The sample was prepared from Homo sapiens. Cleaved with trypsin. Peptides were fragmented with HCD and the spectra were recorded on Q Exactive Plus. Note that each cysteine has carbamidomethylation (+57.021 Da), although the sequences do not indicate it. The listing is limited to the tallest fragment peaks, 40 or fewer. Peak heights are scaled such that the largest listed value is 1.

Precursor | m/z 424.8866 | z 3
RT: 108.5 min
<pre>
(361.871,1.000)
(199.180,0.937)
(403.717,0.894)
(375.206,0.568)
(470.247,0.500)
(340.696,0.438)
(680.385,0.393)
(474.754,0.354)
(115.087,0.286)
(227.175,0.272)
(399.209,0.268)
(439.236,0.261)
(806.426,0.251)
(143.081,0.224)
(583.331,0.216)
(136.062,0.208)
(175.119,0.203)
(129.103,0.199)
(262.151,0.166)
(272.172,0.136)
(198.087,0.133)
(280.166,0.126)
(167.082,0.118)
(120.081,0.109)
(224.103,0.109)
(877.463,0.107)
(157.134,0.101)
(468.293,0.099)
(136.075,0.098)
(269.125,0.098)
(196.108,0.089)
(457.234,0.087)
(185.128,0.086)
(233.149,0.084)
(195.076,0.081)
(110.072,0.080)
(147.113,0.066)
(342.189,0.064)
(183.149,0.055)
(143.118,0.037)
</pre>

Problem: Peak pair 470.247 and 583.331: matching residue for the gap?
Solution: The observed gap, 113.084, agrees with the residue mass of leucine or isoleucine (L/I), 113.084.

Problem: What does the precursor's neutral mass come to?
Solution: 1271.638 Da, i.e. (m/z − 1.00728) × 3.

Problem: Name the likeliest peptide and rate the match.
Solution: LLAAGS[Phospho]PLAHSR
Match probability: 99%

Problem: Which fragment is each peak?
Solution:
H immonium 110.072
internal AA-CO 115.087
internal AA 143.081
internal LA-CO 157.134
y1 175.119
internal LA 185.128
a2 199.180
b2 227.175
y2 262.151
y6++ 340.696
y7-H3PO4++ 375.206
y3 399.209
y8-H3PO4++ 403.717
y9-H3PO4++ 439.236
y4 470.247
y10-H3PO4++ 474.754
y5 583.331
y6 680.385
y8-H3PO4 806.426
y9-H3PO4 877.463

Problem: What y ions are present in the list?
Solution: y1, y2, y3, y4, y5 and y6.

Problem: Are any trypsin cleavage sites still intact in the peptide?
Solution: Zero missed sites.

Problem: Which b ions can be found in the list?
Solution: b2.